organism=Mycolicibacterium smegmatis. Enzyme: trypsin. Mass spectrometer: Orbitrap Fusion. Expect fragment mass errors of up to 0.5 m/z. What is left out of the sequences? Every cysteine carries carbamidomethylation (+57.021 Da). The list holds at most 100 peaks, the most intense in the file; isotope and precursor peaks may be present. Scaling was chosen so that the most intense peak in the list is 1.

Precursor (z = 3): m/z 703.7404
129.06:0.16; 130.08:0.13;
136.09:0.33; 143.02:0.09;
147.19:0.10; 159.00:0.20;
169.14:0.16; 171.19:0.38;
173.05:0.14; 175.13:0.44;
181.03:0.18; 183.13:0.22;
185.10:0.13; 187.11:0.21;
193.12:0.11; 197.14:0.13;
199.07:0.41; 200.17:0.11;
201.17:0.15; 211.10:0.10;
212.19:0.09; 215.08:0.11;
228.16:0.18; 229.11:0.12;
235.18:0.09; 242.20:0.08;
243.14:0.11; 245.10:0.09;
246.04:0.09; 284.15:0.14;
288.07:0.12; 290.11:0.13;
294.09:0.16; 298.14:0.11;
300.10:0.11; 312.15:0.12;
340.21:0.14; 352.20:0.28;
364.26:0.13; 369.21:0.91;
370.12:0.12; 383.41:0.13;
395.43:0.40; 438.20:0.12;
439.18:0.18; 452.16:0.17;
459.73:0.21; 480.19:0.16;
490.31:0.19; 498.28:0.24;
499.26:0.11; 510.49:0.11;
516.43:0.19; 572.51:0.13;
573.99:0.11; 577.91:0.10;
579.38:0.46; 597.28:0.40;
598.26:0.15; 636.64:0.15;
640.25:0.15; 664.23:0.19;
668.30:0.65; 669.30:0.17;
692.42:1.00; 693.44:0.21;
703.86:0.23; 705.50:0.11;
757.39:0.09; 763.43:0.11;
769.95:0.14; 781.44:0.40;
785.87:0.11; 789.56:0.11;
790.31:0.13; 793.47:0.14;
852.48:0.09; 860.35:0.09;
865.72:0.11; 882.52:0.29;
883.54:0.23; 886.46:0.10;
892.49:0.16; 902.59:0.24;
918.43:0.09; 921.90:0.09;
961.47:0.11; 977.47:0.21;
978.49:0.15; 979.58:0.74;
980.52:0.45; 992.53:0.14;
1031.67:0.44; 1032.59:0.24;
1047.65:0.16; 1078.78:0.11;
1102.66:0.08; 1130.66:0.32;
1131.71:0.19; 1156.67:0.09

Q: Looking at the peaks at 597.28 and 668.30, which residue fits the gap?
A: The interval measures 71.02 and matches alanine (A), residue mass 71.04.

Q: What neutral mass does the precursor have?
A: 2108.199 Da, obtained as 3 × (m/z − 1.00728).

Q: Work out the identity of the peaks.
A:
175.13: y1 +R
369.21: y3 +PP
498.28: y4 +E
597.28: y5 +V
668.30: y6 +A
781.44: y7 +I
882.52: y8 +T
979.58: y9 +P
579.38: b6
692.42: b7 +L
789.56: b8 +P
395.43: b8 2+
902.59: b9 +I
1031.67: b10 +E
516.43: b10 2+
1130.66: b11 +V
352.20: y3-NH3
763.43: y7-H2O
185.10: y3 2+ or a2
490.31: b5-H2O or y9 2+
370.12: y3 13C
499.26: y4 13C
598.26: y5 13C
669.30: y6 13C
693.44: b7 13C
980.52: y9 13C
1032.59: b10 13C
1131.71: b11 13C

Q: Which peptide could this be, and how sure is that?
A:
- LVTHGALPIEVPTIAVEPPR: near certain

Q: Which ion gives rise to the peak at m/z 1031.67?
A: m/z 1031.67: b10, the first 10 residues (LVTHGALPIE), charge 1+.